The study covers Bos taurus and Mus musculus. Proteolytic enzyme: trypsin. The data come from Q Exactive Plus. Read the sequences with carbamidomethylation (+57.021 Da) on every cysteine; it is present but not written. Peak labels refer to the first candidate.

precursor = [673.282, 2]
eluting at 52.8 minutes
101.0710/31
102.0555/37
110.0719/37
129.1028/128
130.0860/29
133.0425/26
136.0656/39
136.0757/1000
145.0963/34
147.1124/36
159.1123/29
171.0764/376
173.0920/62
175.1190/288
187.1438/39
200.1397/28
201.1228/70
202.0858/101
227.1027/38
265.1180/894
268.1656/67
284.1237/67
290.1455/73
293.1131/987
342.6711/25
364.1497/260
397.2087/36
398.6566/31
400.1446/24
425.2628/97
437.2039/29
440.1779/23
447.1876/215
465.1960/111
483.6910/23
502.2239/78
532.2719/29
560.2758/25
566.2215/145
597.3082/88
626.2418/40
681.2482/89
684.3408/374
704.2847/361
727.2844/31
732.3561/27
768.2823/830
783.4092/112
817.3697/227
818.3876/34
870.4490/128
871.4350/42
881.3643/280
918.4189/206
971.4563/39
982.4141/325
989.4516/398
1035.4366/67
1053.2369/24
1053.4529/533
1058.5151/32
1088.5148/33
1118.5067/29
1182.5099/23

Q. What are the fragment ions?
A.
y1: 175.1190
y2: 290.1455
y4: 566.2215
y5: 681.2482
y6: 768.2823
y7: 881.3643
y8: 982.4141
y9: 1053.4529
b2: 293.1131
b3: 364.1497
b4: 465.1960
y4-CH4SO: 502.2239
y6-CH4SO: 704.2847
y7-CH4SO: 817.3697
y8-CH4SO: 918.4189
y9-CH4SO: 989.4516
y9-H2O: 1035.4366
b4-H2O: 447.1876
b5-H2O: 560.2758
a2: 265.1180
a4: 437.2039
AT-CO internal: 145.0963
AT internal: 173.0920
IS internal: 201.1228
imm(E): 102.0555
imm(Y): 136.0757

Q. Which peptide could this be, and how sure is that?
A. YEATISDM[Oxidation]EDR
Conf.: 99%

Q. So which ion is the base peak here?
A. m/z: 136.0757 | Ion: imm(Y) | Description: the immonium ion of tyrosine

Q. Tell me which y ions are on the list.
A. y1, y2, y4, y5, y6, y7, y8 and y9.

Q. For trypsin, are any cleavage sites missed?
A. The peptide contains none.

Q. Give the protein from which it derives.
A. Myosin-14 (Myh14, Q6URW6, Mus musculus), residues 1053 to 1063.